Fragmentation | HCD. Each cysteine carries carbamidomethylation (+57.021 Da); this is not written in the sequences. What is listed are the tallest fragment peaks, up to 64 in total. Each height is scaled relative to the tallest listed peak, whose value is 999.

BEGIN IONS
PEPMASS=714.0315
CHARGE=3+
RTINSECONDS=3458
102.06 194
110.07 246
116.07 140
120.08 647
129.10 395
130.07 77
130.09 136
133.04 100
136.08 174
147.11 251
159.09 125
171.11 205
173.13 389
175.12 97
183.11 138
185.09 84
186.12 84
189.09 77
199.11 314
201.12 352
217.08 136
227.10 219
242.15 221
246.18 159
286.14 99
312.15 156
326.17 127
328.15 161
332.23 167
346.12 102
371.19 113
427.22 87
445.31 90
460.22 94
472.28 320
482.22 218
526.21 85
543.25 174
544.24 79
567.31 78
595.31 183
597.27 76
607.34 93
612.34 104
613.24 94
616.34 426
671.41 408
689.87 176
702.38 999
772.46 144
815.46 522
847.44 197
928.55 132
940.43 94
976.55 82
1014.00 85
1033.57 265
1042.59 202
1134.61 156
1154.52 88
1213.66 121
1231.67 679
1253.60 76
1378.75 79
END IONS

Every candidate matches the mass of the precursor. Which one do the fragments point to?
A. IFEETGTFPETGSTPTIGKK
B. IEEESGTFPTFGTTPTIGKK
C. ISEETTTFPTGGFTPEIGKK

C; ISEETTTFPTGGFTPEIGKK. Matched b and y fragment ions: 4 for A, 4 for B and 14 for C.

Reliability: 0.99
Peak annotations: {"E immonium": 102.06, "F immonium": 120.08, "y1-18": 129.10, "y1-17": 130.09, "y1": 147.11, "int IG": 171.11, "a2": 173.13, "b2-18": 183.11, "int GK": 186.12, "int SE-28": 189.09, "int PT": 199.11, "b2": 201.12, "int SE": 217.08, "int PE": 227.10, "b3-18": 312.15, "int TPE": 328.15, "y3": 332.23, "int SEE": 346.12, "y4": 445.31, "int PTGGF": 460.22, "y12-18^2": 607.34, "y12^2": 616.34, "y6": 671.41, "y13^2": 689.87, "y7": 772.46, "y9": 976.55, "y19^2": 1014.00, "y10": 1033.57, "y11": 1134.61, "y12-18": 1213.66, "y12": 1231.67, "y13": 1378.75}